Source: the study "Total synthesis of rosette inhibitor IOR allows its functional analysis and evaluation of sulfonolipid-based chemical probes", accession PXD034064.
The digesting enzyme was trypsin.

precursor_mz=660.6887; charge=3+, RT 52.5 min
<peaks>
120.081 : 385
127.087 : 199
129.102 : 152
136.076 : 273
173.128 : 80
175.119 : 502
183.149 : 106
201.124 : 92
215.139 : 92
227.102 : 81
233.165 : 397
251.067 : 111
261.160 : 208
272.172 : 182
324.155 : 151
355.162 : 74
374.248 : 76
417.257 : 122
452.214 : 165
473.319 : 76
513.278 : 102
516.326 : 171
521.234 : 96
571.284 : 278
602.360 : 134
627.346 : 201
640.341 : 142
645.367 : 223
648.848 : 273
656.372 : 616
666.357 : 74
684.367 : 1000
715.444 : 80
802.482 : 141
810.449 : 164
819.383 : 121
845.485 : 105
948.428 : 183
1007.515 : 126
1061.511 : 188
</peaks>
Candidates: {"EREVGIPPEQSLEVAK[Carbamyl]R": "leaning, 75%"}
Neutral mass: 1979.044 Da
Peak annotations:
- y1, 175.119
- y3, 417.257
- y4, 516.326
- y5, 645.367
- y7, 845.485
- y11^2+, 648.848
- b5, 571.284
- b6, 684.367
- b9, 1007.515
- y11-NH3^2+, 640.341
- b6-H2O, 666.357
- a6, 656.372
- int SL-CO, 173.128
- int SL, 201.124
- int PE, 227.102
- int PPE, 324.155
- int PEQ, 355.162
- int PPEQ, 452.214